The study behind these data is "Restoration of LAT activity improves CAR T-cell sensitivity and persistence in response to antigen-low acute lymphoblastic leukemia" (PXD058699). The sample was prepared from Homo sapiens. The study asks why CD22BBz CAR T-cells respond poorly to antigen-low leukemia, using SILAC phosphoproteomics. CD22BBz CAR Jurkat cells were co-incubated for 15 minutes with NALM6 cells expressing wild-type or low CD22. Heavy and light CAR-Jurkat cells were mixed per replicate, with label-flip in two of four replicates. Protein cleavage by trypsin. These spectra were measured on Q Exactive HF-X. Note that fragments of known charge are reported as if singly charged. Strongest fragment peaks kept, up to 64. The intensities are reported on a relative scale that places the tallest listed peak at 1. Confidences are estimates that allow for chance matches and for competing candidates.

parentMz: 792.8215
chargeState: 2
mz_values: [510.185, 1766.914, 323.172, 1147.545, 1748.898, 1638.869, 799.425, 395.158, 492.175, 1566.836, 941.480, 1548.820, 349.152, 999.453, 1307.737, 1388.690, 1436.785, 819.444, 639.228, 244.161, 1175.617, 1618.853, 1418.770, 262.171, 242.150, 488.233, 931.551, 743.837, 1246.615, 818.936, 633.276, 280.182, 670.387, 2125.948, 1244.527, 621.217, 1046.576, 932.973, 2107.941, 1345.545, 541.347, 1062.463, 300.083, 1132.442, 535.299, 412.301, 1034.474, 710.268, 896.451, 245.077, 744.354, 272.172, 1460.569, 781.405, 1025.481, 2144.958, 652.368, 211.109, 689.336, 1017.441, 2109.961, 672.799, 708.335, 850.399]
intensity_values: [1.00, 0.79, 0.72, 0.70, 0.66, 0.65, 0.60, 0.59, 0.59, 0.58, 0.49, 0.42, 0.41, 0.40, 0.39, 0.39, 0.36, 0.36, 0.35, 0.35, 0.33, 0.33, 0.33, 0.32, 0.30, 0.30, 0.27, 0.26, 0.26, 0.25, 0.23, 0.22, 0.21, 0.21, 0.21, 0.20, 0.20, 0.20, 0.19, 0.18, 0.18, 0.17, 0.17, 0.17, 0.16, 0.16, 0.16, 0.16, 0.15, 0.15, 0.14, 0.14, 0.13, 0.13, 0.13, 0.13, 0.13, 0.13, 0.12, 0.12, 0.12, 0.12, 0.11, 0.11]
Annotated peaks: 272.172 (y2); 535.299 (y5-H3PO4); 633.276 (y5); 743.837 (prec-H3PO4^2+); 1017.441 (y9)
Matches: {"T(ph)EKEPDATPPS(ph)PR": 0.85, "another sequence or form": 0.15}
PTMs: phosphorylation on T1 and phosphorylation on S11
Share of listed intensity explained: 5%
From protein: DNA excision repair protein ERCC-5 (ERCC5, P28715)
Protein's organism: Homo sapiens
Order taken from the database: T1-E4, P5-T8, P9-S11, P12-R13